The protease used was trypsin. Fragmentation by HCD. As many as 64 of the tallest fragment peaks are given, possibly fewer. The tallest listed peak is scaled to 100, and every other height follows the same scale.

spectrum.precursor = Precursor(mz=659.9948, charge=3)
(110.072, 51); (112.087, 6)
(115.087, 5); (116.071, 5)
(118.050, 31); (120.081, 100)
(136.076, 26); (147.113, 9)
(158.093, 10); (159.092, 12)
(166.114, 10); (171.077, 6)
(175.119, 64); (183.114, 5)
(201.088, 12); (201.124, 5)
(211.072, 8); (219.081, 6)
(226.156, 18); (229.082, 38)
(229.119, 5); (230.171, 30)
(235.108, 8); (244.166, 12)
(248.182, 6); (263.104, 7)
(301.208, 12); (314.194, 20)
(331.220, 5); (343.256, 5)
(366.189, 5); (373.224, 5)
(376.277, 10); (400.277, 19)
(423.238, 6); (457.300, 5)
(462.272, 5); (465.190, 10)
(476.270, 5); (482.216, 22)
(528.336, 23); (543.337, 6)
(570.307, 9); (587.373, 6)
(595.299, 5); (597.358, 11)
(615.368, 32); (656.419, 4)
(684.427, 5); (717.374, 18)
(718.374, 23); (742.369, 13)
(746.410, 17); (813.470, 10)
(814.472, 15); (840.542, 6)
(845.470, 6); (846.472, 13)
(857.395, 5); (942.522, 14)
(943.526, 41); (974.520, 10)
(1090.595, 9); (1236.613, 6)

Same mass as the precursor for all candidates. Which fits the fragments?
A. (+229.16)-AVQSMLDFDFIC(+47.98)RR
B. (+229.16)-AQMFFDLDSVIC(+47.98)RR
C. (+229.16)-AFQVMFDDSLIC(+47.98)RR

The answer is A. Totals of matched b and y ions: 14 for A, 6 for B and 6 for C.

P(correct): 0.90
Peak labels:
- y1, 175.119
- y2, 331.220
- y2^2+, 166.114
- y3, 482.216
- y4, 595.299
- y5, 742.369
- y6, 857.395
- b1, 301.208
- b2, 400.277
- b3, 528.336
- b4, 615.368
- b5, 746.410
- b7, 974.520
- b9, 1236.613
- y1-NH3, 158.093
- y2-NH3, 314.194
- y3-NH3, 465.190
- b4-H2O, 597.358
- a4, 587.373
- int(LD-CO), 201.124
- int(SM), 219.081
- int(LD), 229.119
- int(DF-CO), 235.108
- int(DF), 263.104
- Imm-R-NH3, 112.087
- Imm-F, 120.081
- tag ion, 230.171